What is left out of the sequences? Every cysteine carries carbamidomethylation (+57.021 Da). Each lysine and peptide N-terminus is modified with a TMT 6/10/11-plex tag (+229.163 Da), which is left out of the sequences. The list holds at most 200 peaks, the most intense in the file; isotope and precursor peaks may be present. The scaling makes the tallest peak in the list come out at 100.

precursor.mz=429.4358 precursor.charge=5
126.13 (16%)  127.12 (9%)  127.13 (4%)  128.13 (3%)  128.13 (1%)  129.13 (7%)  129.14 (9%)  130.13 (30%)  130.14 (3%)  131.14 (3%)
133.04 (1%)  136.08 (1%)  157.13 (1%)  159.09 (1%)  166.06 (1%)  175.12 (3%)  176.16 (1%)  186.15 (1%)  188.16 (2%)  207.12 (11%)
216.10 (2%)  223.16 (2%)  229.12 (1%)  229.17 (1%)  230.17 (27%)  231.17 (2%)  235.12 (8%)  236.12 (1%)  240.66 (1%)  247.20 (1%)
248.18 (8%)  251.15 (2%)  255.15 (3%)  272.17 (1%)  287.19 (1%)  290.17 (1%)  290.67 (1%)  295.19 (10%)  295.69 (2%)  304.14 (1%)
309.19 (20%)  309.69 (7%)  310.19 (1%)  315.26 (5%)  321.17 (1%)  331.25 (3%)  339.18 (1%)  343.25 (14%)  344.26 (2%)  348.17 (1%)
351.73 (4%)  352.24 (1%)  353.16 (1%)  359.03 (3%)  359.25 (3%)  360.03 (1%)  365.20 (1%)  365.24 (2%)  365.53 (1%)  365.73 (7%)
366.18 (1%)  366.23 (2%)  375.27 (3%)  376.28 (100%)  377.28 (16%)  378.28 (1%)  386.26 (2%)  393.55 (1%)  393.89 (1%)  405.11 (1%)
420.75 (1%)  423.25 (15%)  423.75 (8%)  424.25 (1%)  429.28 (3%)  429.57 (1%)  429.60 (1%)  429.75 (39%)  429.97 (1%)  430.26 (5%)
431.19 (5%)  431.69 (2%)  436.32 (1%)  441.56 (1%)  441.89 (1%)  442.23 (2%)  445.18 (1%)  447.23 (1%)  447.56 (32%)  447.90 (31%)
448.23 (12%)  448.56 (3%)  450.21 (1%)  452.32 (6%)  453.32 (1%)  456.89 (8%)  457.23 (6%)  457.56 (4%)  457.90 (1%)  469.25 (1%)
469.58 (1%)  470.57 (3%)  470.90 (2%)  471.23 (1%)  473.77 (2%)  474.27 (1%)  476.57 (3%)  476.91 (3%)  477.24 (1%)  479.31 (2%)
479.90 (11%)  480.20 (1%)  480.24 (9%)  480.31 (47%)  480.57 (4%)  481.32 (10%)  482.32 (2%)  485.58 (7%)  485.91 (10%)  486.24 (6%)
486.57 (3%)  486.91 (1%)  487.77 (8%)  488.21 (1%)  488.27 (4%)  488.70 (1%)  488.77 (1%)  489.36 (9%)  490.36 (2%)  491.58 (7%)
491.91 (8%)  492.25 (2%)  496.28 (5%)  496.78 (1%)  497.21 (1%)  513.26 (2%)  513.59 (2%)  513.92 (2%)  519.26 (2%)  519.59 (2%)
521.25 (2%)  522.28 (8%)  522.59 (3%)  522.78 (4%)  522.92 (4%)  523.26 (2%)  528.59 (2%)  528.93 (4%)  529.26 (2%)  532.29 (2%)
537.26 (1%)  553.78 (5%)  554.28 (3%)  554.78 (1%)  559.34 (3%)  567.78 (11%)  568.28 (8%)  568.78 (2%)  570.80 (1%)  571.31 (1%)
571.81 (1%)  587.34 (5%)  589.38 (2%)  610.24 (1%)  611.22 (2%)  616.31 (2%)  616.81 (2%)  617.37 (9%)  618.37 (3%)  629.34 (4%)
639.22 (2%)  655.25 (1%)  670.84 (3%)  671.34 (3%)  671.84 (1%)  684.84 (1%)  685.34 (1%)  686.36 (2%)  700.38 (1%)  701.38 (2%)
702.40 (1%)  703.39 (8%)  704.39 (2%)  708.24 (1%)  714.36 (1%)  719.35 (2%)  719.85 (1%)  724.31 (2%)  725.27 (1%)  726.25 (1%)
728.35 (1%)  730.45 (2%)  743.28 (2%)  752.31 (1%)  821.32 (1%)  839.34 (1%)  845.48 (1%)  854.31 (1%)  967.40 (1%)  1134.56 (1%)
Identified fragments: 376.28 = y1 +K | 489.36 = y2 +L | 343.25 = b1 +I | 480.31 = b2 +H | 240.66 = b2(2+) | 617.37 = b3 +H | 309.19 = b3(2+) | 730.45 = b4 +L | 365.73 = b4(2+) | 845.48 = b5 +D | 423.25 = b5(2+) | 487.77 = b6(2+) +E | 1134.56 = b7 +C | 567.78 = b7(2+) | 616.31 = b8(2+) +P | 684.84 = b9(2+) +H | 456.89 = b9(3+) | 728.35 = b10(2+) +S | 485.91 = b10(3+) | 528.59 = b11(3+) +Q | 359.25 = y1-NH3 | 719.35 = b10-H2O(2+) | 315.26 = a1 | 452.32 = a2 | 589.38 = a3 | 207.12 = internal PH-CO | 216.10 = internal SQ | 223.16 = internal HL-CO | 229.12 = internal LD | 235.12 = internal PH | 251.15 = internal HL | 353.16 = internal HSQ | 366.18 = internal HLD | 405.11 = internal DEC | 450.21 = internal PHSQ | 521.25 = internal PHSQA | 133.04 = immonium C(cam) | 230.17 = cleaved tag | 126.13 = reporter ion | 127.12 = reporter ion | 127.13 = reporter ion | 128.13 = reporter ion | 128.13 = reporter ion | 129.13 = reporter ion | 129.14 = reporter ion | 130.13 = reporter ion | 130.14 = reporter ion | 131.14 = reporter ion | 231.17 = cleaved tag isotope | 236.12 = internal PH isotope | 309.69 = b3(2+) isotope | 310.19 = b3(2+) 2nd isotope | 344.26 = b1 isotope | 366.23 = b4(2+) isotope | 377.28 = y1 isotope | 378.28 = y1 2nd isotope | 423.75 = b5(2+) isotope | 424.25 = b5(2+) 2nd isotope | 453.32 = a2 isotope | 457.23 = b9(3+) isotope | 457.56 = b9(3+) 2nd isotope | 457.90 = b9(3+) 3rd isotope | 481.32 = b2 isotope | 482.32 = b2 2nd isotope | 486.24 = b10(3+) isotope | 486.57 = b10(3+) 2nd isotope | 486.91 = b10(3+) 3rd isotope | 488.27 = b6(2+) isotope | 488.77 = b6(2+) 2nd isotope | 490.36 = y2 isotope | 568.28 = b7(2+) isotope | 568.78 = b7(2+) 2nd isotope | 616.81 = b8(2+) isotope | 618.37 = b3 isotope | 685.34 = b9(2+) isotope | 719.85 = b10-H2O(2+) isotope
ID: IHHLDECPHSQALK - 99%
Modified residues: only the fixed ones
Theoretical neutral mass: 2142.1410 Da
Matched intensity: 58%
Bonds covered: 13 of 13
From protein: Anterior gradient protein 2 homolog (AGR2, O95994)
Organism: Homo sapiens
Precursor neutral mass: 2142.143 Da
Order not shown by the fragments: none

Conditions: The sample material stems from Homo sapiens. Sample conditions: material: lung tissue; clinical group: never-smoker lung adenocarcinoma without EGFR or ALK alteration; extract: tryptic peptides, high-pH reversed-phase fraction, global proteome; fraction: 16. Protease used: trypsin. Instrument: Q Exactive, HCD.